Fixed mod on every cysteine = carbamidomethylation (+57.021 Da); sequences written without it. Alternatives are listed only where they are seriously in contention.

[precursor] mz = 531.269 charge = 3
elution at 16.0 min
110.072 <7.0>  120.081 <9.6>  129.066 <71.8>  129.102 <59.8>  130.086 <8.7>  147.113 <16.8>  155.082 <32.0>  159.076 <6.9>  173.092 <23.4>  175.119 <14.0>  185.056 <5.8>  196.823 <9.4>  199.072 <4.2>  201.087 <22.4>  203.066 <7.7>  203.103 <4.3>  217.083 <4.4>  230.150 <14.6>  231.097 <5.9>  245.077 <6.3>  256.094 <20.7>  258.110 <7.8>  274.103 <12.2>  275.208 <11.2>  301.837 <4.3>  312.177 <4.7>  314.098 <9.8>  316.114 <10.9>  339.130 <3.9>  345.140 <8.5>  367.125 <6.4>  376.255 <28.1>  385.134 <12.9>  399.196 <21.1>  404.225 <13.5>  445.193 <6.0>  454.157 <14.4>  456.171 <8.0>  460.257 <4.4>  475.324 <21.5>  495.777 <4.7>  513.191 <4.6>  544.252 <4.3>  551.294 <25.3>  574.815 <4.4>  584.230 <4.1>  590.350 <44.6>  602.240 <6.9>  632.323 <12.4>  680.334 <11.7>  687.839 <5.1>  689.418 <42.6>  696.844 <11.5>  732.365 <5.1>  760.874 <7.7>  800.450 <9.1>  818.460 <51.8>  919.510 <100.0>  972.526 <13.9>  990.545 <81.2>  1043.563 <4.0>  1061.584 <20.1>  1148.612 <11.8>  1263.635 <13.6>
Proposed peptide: AGAEDSAATEVDVTKK, 90%
Modifications: none; Theoretical neutral mass: 1590.7737 Da; Share of listed intensity explained: 83%; Neutral mass: 1590.785 Da; Order not fixed by the main ion series: none
Ion assignments: y8 = 919.510; y9 = 990.545; b2 = 129.066; y1-18 = 129.102; y7 = 818.460; y5 = 590.350; y6 = 689.418; int. AT-18 = 155.082; y3 = 376.255; int. AT = 173.092; int. AE = 201.087; y4 = 475.324; int. DSA-18 = 256.094; y10 = 1061.584; y1 = 147.113; int. TK = 230.150; y9-18 = 972.526; y12 = 1263.635; y12^2 = 632.323; int. DSA = 274.103; y11 = 1148.612; y13^2 = 696.844; y2 = 275.208; int. AED = 316.114; y7-18 = 800.450; y1-17 = 130.086; int. DSAA = 345.140; int. GAE = 258.110; int. DS = 203.066; y15^2 = 760.874; int. SA = 159.076; b7 = 602.240; int. ED = 245.077; int. TEVD = 445.193; int. TE = 231.097; int. DS-18 = 185.056; y14^2 = 732.365; y13-18^2 = 687.839; y9^2 = 495.777; b6-18 = 513.191; y11^2 = 574.815; int. ED-28 = 217.083; y8^2 = 460.257; int. TE-28 = 203.103; b7-18 = 584.230; y10-18 = 1043.563

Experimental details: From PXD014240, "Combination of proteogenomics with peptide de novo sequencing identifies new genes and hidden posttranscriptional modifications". Organism: Sordaria macrospora. Sample conditions: strain: R19027 (wild type); genotype: wild type; genome: PRJNA391581; material: mycelium; time: 7 days; medium: BMM liquid medium; method: trypsin digestion, pH 8. Enzyme: trypsin.